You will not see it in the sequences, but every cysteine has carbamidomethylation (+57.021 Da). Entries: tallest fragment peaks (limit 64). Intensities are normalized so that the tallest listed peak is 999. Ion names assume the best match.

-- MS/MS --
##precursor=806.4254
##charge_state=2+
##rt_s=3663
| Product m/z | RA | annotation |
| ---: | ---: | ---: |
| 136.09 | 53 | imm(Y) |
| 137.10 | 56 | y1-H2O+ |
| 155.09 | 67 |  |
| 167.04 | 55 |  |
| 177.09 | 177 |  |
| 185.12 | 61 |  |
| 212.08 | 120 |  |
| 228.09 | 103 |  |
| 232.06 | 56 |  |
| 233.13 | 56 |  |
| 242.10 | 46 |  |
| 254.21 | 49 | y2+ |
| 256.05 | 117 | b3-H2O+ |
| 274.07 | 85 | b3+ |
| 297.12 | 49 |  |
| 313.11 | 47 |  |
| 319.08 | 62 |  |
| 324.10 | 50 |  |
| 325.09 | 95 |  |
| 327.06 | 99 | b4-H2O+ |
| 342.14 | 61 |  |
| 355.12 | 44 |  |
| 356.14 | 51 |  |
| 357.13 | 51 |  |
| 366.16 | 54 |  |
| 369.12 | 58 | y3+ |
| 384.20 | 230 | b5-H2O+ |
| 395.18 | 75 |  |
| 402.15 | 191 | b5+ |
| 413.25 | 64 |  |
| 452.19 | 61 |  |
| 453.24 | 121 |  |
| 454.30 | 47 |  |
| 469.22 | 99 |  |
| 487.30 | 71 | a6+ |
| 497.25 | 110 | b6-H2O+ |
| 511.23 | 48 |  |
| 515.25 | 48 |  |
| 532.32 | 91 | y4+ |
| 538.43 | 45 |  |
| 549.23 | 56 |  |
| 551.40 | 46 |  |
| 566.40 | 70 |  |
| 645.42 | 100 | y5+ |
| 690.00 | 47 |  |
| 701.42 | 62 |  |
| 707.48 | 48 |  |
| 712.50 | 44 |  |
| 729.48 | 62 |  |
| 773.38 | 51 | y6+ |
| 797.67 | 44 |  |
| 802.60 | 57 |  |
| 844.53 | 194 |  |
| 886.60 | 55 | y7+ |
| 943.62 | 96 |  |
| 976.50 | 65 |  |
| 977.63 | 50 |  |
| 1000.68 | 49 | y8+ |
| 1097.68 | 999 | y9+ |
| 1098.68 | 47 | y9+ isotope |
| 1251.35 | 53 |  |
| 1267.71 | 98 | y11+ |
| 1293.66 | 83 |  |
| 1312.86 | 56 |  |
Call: DGTAGIPNLQLYDVK[+8.0142], very strong, 99%
Modified residues: a heavy SILAC label on K15
Calculated mass: 1610.8395 Da
Share of listed intensity explained: 46%
Protein's organism: Homo sapiens
Neutral mass: 1610.836 Da
Order not fixed by the main ion series: D1-T3, V14-K15

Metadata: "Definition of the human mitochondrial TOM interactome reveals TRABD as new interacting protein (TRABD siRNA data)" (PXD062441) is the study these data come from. The sample analysed here came from Homo sapiens. Sample conditions: strain: HEK293 Flp-In T-REx; material: whole cell lysate; medium: SILAC DMEM high glucose with 10% dialyzed FBS; time: 72 h after siRNA transfection; silac mix: TRABD siRNA versus non-targeting siRNA. Cleavage enzyme: trypsin. The fragmentation method was HCD, and the measurements were made on Orbitrap Ascend. Fragment masses are of low resolution, good to about 0.5 m/z.